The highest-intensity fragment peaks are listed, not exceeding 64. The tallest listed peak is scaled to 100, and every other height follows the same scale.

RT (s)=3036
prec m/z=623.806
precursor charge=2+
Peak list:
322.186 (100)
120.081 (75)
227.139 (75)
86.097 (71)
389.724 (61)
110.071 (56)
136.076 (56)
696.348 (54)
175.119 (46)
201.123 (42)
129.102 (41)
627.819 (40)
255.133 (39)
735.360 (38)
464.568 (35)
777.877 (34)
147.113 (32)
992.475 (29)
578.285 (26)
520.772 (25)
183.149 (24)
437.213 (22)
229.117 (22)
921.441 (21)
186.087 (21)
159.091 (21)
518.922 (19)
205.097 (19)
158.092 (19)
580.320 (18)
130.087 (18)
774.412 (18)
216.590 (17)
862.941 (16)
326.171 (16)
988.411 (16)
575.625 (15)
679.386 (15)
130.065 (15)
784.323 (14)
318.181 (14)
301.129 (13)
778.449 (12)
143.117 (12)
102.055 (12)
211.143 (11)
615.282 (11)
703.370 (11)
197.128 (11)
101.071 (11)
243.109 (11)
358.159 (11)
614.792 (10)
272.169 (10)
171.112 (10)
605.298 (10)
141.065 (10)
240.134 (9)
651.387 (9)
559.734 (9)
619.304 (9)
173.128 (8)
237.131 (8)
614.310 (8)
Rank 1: unidentified

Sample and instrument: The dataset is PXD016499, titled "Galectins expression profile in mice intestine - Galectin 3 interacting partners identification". Source organism: Mus musculus. Conditions of this sample: strain: C57BL/6; material: jejunum enterocytes. Digestion protease: trypsin. These are HCD spectra.